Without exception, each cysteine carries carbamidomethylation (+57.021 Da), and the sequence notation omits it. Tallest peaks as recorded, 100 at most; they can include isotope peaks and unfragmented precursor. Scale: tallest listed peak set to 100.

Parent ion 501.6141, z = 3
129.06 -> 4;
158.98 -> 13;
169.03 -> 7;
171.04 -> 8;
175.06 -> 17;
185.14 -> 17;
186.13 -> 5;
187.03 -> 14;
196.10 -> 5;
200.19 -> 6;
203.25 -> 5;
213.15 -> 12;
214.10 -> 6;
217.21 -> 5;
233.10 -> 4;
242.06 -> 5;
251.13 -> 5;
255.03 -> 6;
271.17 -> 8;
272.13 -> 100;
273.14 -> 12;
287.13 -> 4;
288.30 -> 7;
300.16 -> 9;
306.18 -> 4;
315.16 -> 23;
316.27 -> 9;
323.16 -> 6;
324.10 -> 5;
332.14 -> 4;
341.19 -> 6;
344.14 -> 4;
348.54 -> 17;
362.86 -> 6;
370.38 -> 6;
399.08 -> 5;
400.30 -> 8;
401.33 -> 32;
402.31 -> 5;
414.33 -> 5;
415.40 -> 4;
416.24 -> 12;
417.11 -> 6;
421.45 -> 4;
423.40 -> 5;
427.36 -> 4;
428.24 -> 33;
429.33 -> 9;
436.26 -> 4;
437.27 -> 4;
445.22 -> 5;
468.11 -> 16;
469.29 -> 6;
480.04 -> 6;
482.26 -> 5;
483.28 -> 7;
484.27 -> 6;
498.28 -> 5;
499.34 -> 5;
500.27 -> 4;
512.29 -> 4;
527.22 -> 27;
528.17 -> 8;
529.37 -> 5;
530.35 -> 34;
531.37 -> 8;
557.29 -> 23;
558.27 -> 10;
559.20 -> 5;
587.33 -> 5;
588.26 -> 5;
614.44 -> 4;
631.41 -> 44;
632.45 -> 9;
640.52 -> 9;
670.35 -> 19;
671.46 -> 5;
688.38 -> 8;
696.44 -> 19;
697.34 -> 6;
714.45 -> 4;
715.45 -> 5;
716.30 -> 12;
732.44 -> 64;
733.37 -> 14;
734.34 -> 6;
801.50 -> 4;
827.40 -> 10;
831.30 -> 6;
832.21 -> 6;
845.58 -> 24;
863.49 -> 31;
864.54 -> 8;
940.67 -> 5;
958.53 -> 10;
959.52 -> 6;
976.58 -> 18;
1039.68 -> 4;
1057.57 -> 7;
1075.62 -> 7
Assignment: DAQIVIMTTEILR
Match confidence: high
Close rivals: none found
Calculated mass: 1501.8174 Da
Mass error: +2.0 ppm
Share of listed intensity explained: 42%
Bonds covered: 11 of 12
Measured neutral mass: 1501.820 Da
Order not shown by the fragments: D1-A2
Matched peaks: b2-H2O 169.03; y1 175.06; b2 187.03; y2-NH3 271.17; a3 287.13; y2 288.30; b3 315.16; y3 401.33; y3 13C 402.31; b4 428.24; b4 13C 429.33; y4-H2O 512.29; b5 527.22; b5 13C 528.17; y4 530.35; y4 13C 531.37; y5 631.41; y5 13C 632.45; b6 640.52; y6 732.44; y6 13C 733.37; y7 863.49; y7 13C 864.54; y8-H2O 958.53; y8 976.58; y9 1075.62

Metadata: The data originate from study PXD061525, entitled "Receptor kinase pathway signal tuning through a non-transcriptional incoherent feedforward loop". This one is from Arabidopsis thaliana. Sample details: treatment: CLE45 peptide; material: roots; dose: 20 nM; time: 3 h treatment; extract: anti-GFP immunoprecipitate, gel lane 15-250 kDa. The sample was digested using trypsin. The data come from Orbitrap Fusion. Low-resolution MS/MS; allow 0.5 m/z on fragment masses.